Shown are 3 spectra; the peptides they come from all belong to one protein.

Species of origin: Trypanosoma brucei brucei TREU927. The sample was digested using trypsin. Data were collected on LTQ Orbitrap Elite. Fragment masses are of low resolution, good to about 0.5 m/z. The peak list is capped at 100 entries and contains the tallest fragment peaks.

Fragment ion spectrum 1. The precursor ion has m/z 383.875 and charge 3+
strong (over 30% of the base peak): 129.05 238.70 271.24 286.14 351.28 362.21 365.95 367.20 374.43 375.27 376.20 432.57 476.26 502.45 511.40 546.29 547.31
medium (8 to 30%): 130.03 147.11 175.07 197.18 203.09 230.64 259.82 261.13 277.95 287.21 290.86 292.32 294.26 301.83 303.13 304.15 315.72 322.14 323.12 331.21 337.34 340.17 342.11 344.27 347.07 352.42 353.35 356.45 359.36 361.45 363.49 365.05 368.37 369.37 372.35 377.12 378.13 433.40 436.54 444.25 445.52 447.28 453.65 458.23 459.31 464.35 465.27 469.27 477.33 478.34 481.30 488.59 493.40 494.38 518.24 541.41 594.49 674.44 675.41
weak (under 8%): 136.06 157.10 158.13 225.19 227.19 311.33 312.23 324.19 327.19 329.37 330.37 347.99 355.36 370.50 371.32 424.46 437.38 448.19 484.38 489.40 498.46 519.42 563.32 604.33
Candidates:
#1 REPYKPTMK | 95%
What each peak is: y4 at 476.26, b4 at 546.29, a1 or y1-H2O at 129.05, b8^2 at 502.45, y7^2 at 432.57, b2 at 286.14, y4^2 at 238.70, b4+i at 547.31, b5 at 674.44, y1 at 147.11, y4+i at 477.33, b5+i at 675.41, y5 at 604.33, imm Y at 136.06, a3 at 355.36

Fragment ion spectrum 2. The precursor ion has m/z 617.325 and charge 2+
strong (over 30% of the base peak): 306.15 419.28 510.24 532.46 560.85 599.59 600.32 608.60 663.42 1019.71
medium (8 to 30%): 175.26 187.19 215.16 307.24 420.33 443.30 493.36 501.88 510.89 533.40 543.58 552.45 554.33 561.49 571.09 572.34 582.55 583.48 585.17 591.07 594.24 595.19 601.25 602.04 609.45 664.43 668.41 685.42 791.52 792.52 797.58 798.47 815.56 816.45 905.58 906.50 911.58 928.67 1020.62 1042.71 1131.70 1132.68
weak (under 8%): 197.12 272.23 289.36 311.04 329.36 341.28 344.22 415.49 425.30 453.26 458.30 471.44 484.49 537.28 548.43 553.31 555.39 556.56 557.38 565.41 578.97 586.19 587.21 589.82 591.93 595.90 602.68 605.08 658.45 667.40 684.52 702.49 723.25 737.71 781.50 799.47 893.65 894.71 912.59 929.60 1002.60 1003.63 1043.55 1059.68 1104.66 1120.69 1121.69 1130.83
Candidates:
#1 ITNNQMLLMR | 99%
What each peak is: precursor-H2O^2 at 608.60, y3 at 419.28, y5 at 663.42, y8 at 1019.71, y2 at 306.15, y9^2 at 560.85, y4 at 532.46, y8^2 at 510.24, y8+i at 1020.62, y6 at 791.52, y7 at 905.58, b7-NH3 at 798.47, y5+i at 664.43, b6-NH3 at 685.42, b4 at 443.30, b2 at 215.16, b8-NH3 at 911.58, y3+i at 420.33, b7 at 815.56, b5-NH3 at 554.33, y7+i at 906.50, a2 at 187.19, y6+i at 792.52, y4+i at 533.40, b7+i at 816.45, y1 at 175.26, b8 at 928.67, y8-NH3 at 1002.60, b7-NH3+i at 799.47, b9 at 1059.68, y7^2 at 453.26, b8+i at 929.60, b8-NH3+i at 912.59, b6 at 702.49, b3 at 329.36, y9 at 1120.69, y8-NH3+i at 1003.63, b5-NH3+i at 555.39, b4-H2O at 425.30, b2-H2O at 197.12

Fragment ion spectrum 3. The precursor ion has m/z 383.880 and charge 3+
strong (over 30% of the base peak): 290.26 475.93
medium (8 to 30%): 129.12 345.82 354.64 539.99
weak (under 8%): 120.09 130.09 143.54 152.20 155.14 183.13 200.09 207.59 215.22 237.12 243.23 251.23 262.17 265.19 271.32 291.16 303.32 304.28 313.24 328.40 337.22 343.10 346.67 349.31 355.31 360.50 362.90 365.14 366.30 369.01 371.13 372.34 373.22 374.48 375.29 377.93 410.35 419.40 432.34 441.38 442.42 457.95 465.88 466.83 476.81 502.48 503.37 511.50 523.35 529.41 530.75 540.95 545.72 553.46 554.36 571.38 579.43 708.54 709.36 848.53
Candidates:
#1 AKLEEFERK | 99%
What each peak is: y7^2 at 475.93, y4^2 at 290.26, y1-H2O at 129.12, y8^2 at 539.99, y5^2 or y8-H2O^3 at 354.64, y5-H2O^2 at 345.82, y7-H2O^2 at 466.83, y6^2 at 419.40, b2 at 200.09, b5 at 571.38, b8^2 at 502.48, y3 at 432.34, y2 at 303.32, y2^2 at 152.20, y5 at 708.54, y4 at 579.43, y5+i at 709.36

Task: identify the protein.
Uncharacterized protein (Tb11.01.1810, Q383S4).

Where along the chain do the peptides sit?
ITNNQMLLMR (12-21), REPYKPTMK (23-31), AKLEEFERK (40-48).

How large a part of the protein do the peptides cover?
Together they cover 28 out of 102 residues (27%).